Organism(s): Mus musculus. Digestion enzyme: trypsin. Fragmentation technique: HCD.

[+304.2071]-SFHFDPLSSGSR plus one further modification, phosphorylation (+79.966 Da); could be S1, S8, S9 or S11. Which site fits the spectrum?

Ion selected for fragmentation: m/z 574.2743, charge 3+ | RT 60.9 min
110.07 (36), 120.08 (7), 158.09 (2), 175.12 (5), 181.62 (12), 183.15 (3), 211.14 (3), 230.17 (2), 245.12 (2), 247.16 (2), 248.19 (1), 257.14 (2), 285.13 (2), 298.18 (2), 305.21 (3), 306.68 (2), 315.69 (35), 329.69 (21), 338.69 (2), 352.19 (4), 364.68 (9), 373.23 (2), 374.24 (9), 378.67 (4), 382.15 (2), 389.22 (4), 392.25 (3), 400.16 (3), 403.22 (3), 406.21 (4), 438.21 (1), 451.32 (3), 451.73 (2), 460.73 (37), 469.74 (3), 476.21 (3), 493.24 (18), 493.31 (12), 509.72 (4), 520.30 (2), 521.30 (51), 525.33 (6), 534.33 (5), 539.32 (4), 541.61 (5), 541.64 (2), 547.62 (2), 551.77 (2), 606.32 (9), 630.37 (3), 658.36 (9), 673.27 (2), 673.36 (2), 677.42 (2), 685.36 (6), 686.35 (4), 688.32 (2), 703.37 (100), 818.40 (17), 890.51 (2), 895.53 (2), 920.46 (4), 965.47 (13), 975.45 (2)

S1 is the site: [+304.2071]-S[+79.9663]FHFDPLSSGSR. A modification at S1 accounts for y5 at 493.24, y7 at 703.37 and y8 at 818.40, whereas one at S8 does not. On the basis of y5 at 493.24, y7 at 703.37 and y8 at 818.40, the site that fits is S1, not S9. S1 fits y5 at 493.24, y7 at 703.37 and y8 at 818.40; the alternative, S11, fails to.

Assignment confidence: 0.99
Assigned peaks: [(110.07, "imm H"), (120.08, "imm F"), (158.09, "y1-17"), (175.12, "y1"), (183.15, "PL-28 internal"), (211.14, "PL internal"), (245.12, "y2-17"), (257.14, "FH-28 internal"), (285.13, "FH internal"), (298.18, "PLS internal"), (305.21, "intact tag"), (329.69, "b3-98^2+"), (352.19, "y7^2+"), (378.67, "b3^2+"), (400.16, "HFD internal"), (403.22, "b4-98^2+"), (406.21, "y4"), (460.73, "b5-98^2+"), (476.21, "y5-17"), (493.24, "y5"), (509.72, "b5^2+"), (521.30, "b2-98"), (541.61, "prec-98^3+"), (551.77, "y10^2+"), (606.32, "y6"), (658.36, "b3-98"), (685.36, "y7-18"), (686.35, "y7-17"), (703.37, "y7"), (818.40, "y8"), (920.46, "b5-98"), (965.47, "y9")]